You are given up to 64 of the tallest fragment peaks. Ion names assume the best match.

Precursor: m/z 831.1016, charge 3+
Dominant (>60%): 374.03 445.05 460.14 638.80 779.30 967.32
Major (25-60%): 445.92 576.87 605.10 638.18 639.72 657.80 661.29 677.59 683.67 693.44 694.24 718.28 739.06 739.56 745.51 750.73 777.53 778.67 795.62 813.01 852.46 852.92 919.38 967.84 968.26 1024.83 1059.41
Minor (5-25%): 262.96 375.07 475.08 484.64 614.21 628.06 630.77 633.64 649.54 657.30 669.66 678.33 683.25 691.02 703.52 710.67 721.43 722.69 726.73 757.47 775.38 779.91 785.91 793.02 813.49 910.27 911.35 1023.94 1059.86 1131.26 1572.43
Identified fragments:
mz,ion
694.24,y6
919.38,y8 +PK
638.80,y11++ +IKD
779.30,y14++ +PLA
852.46,y15++ +F
910.27,y16++ +D
967.32,y17++ +D
1023.94,y18++ +L
683.25,y18+++
1059.41,y19++ +A
374.03,b3 +(pyro)-QVY
445.05,b4 +A
691.02,b19+++
460.14,y4-H2O or y8++
375.07,b3 13C
445.92,b4 13C
What it could be: {"(pyro)-QVYALDDFPLAIKDPKESGVFR": "90%"}
Modified residues: cyclisation to pyroglutamate on the N-terminus | Theoretical neutral mass: 2490.2795 Da | Error: +1.4 ppm | Share of listed intensity explained: 36% | Protein: Nitrous-oxide reductase (nosZ, Q59105) | Position in protein: 524-545 | Stretches of unproven order: Q1-Y3, P9-A11, I12-D14, P15-K16, E17-G19, V20-R22

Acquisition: Taxon: Cupriavidus necator H16. Cupriavidus necator was grown in bioreactors on different H2:CO2 gas ratios (1:1, 3:1, 8:1) to study single cell protein and PHB production. Cell pellets were sampled on days 0, 1 and 7 for label-free proteomics to compare protein expression across gas ratios and time. Recorded for this sample: strain: H16 (ATCC 17699); material: cell pellet; medium: defined minimal medium DSM 55 modified. Proteins were proteolysed with trypsin. For these measurements the instrument was Orbitrap Fusion Lumos. Expect fragment mass errors of up to 0.5 m/z.